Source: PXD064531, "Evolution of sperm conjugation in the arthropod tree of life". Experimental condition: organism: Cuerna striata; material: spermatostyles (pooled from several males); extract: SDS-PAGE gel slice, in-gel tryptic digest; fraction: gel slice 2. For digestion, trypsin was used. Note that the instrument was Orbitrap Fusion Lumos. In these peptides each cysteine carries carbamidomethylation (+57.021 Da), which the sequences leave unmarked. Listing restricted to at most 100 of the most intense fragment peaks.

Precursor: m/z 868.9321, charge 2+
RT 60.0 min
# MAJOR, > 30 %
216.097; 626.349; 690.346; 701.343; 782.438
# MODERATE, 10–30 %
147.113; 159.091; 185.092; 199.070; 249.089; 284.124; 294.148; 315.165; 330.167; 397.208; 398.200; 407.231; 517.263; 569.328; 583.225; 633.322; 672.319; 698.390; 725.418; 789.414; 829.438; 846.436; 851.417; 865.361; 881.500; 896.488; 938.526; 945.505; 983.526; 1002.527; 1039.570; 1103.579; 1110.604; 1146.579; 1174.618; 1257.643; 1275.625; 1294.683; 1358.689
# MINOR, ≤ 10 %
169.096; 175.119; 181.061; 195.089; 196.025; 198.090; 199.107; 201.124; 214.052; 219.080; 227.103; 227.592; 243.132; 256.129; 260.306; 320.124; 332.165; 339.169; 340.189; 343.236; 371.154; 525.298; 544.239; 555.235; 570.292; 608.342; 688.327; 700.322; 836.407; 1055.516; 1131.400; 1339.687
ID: SQVTM(ox)ATGVGVGPELM(ox)K
Confidence: confident
Molecular formula: C72H125N19O26S2; Intensity explained: 56%; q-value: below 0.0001; From protein: Isopropylmalate dehydrogenase-like domain-containing protein (g.25621, A0A1B6FY74); Residues: 65-81; Measured neutral mass: 1735.850 Da; Residues the ladder does not order: S1-Q2, T4-M5, P13-E14
Peak identities: 147.113 [y1], 198.090 [b2-18], 199.070 [b2-17], 216.097 [b2], 284.124 [internal GPE], 294.148 [y2], 315.165 [b3], 320.124 [internal TM(ox)A], 340.189 [internal PEL], 343.236 [y3-64], 397.208 [internal GPEL], 398.200 [b4-18], 407.231 [y3], 569.328 [y5-64], 626.349 [y6-64], 633.322 [y5], 690.346 [y6], 725.418 [y7-64], 782.438 [y8-64], 789.414 [y7], 846.436 [y8], 938.526 [y10-64], 945.505 [y9], 1002.527 [y10], 1039.570 [y11-64], 1103.579 [y11], 1174.618 [y12], 1257.643 [y13-64], 1358.689 [y14-64]